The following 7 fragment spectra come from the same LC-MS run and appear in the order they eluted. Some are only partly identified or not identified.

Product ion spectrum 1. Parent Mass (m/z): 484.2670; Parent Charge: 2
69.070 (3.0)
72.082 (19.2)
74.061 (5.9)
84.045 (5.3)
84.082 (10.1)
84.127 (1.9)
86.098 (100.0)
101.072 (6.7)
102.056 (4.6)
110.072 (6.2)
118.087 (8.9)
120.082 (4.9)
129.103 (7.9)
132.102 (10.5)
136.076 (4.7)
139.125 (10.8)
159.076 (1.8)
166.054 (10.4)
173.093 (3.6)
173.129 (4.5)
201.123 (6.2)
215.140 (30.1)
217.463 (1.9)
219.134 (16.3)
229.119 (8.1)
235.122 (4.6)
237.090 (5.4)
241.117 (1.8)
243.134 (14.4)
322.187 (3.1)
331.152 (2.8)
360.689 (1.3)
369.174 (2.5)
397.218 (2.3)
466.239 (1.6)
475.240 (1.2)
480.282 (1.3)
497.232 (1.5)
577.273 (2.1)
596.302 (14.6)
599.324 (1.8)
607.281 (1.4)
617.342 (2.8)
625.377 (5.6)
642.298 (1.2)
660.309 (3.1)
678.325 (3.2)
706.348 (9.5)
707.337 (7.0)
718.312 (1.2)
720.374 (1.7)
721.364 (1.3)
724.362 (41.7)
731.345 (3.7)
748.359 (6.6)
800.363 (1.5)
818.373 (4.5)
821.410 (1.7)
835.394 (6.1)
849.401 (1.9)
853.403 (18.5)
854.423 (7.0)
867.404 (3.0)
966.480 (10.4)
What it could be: none found

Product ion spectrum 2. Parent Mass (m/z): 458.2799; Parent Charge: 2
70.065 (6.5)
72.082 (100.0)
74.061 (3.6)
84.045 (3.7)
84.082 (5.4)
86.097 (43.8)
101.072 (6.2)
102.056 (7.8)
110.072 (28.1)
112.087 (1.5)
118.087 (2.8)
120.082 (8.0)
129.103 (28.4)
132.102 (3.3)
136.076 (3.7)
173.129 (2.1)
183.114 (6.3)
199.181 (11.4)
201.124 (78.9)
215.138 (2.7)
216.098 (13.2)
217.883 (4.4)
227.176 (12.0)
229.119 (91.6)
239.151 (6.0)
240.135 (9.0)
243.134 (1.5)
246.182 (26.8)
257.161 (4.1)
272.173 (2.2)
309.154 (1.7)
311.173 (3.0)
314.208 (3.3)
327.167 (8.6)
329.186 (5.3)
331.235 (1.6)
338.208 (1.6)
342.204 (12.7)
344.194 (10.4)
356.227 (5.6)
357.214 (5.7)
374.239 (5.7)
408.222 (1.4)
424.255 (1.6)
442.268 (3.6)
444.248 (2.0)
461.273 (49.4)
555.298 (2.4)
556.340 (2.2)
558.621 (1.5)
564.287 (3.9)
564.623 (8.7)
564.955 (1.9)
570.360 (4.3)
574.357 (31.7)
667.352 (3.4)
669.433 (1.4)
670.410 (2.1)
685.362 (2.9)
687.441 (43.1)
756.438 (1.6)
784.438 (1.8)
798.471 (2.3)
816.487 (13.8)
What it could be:
1. VEIISQKV	almost certain
Identified fragments:
ion	m/z
Imm-V	72.082
Imm-E-H2O	84.045
Imm-K-NH3	84.082
Imm-L/I	86.097
Imm-Q	101.072
Imm-E	102.056
y1	118.087
int II-CO	199.181
a2	201.124
int EI-CO	215.138
int SQ	216.098
int II	227.176
b2	229.119
int EI	243.134
y2	246.182
int QK	257.161
a3	314.208
b3	342.204
int SQK	344.194
y3-NH3	357.214
y3	374.239
int IISQ	442.268
y4-NH3	444.248
y4	461.273
y5	574.357
y6-H2O	669.433
y6-NH3	670.410
y6	687.441
b7	798.471
y7	816.487

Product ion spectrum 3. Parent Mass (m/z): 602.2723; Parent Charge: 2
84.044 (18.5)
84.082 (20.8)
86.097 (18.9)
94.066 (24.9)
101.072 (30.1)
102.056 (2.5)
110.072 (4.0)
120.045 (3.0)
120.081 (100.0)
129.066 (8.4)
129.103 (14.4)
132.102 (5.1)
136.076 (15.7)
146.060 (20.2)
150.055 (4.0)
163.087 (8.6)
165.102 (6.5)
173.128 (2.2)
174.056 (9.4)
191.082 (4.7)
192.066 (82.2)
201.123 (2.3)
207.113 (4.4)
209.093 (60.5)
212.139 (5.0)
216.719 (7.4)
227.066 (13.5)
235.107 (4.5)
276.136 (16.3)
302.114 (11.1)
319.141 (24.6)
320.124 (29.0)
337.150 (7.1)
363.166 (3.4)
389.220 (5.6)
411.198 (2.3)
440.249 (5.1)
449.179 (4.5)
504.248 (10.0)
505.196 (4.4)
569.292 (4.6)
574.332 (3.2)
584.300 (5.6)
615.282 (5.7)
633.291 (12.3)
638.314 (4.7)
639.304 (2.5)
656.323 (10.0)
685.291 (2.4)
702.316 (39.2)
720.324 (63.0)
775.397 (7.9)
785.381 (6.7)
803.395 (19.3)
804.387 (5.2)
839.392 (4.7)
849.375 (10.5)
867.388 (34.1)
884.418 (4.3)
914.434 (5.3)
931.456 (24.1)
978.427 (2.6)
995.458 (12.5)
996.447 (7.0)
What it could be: none found

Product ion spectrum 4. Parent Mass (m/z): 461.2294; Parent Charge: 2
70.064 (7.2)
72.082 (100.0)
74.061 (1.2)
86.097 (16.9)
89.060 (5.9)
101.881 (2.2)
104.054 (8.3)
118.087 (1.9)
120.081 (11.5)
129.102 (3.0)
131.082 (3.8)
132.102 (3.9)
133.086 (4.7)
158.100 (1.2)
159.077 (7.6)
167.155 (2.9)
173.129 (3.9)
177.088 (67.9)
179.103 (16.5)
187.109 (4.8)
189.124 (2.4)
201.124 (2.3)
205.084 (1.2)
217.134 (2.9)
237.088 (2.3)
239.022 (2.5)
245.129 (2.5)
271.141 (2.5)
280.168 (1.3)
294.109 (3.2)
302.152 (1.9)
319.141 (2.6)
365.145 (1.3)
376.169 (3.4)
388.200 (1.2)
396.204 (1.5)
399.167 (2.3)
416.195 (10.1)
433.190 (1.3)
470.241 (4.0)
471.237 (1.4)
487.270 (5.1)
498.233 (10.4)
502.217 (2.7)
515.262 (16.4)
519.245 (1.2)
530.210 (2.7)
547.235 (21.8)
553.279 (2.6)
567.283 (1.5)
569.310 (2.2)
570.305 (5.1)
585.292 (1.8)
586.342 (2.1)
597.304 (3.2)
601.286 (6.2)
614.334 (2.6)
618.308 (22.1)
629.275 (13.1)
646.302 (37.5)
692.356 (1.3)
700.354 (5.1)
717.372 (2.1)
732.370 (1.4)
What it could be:
1. MPFGNVVSA	highly likely
Identified fragments:
ion	m/z
Imm-P	70.064
Imm-V	72.082
Imm-M	104.054
Imm-F	120.081
y2-H2O	159.077
y2	177.088
int VS	187.109
int PF-CO	217.134
int PF	245.129
int GNV	271.141
int PFG	302.152
int FGN	319.141
b3	376.169
int PFGN	416.195
b4	433.190
int PFGNV	515.262
b5-NH3	530.210
b5	547.235
int PFGNVV	614.334
a6	618.308
b6-NH3	629.275
b6	646.302

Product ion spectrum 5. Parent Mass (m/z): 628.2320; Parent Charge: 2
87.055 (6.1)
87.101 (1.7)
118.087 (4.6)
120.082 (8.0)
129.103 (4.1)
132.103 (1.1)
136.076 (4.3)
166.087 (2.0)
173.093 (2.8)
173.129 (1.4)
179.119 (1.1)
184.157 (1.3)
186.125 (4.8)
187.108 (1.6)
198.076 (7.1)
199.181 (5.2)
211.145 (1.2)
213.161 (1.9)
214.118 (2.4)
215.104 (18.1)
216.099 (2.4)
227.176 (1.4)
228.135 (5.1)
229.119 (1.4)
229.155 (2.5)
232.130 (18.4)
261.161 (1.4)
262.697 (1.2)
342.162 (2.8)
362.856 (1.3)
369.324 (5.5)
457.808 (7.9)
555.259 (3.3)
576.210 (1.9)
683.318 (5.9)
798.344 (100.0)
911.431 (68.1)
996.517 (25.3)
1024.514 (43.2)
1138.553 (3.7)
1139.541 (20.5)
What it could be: unidentified

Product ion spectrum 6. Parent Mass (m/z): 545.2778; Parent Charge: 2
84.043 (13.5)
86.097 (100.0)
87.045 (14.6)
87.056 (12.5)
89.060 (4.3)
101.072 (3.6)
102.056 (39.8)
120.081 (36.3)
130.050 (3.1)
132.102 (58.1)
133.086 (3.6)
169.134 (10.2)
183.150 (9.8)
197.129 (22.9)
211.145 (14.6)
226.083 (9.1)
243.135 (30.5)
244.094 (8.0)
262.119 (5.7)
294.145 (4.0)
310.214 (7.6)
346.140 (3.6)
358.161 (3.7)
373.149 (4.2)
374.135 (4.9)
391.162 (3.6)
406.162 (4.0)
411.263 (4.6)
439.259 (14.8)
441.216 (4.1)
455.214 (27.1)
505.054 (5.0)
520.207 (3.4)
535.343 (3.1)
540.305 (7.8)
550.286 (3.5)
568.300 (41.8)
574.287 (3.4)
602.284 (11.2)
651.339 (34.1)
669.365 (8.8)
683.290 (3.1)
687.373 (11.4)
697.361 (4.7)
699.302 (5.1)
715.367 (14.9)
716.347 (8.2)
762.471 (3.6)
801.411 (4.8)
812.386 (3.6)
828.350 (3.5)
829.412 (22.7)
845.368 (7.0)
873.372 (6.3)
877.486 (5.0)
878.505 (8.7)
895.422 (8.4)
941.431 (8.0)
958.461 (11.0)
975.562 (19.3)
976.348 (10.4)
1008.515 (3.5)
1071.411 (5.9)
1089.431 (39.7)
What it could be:
1. LPVEEFNEL	almost certain
Identified fragments:
ion	m/z
Imm-L/I	86.097
Imm-N	87.056
Imm-E	102.056
Imm-F	120.081
y1	132.102
int PV-CO	169.134
a2	183.150
int PV	197.129
b2	211.145
int NE-H2O	226.083
y2-H2O	243.135
int NE	244.094
int FN	262.119
b3	310.214
y3-NH3	358.161
int EFN-H2O	373.149
int EFN	391.162
int EEF	406.162
a4	411.263
b4	439.259
int PVEE	455.214
int EEFN	520.207
a5	540.305
b5-H2O	550.286
b5	568.300
int PVEEF	602.284
a6	687.373
b6-H2O	697.361
b6	715.367
b7-NH3	812.386
b7	829.412
b8-NH3	941.431
b8	958.461

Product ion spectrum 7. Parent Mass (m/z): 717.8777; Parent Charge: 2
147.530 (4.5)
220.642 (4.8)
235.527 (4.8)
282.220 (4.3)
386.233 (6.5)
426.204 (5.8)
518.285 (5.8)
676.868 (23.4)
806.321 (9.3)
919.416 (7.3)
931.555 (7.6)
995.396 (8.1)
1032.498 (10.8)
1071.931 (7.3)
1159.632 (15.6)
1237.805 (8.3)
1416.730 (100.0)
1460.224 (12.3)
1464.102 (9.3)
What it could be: no peptide assigned

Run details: In terms of species, the sample is from Homo sapiens. Sample conditions: extract: MHC class I immunoprecipitated peptides. The peptides were analyzed without enzymatic digestion. The experiment used orbitrap as its mass spectrometer.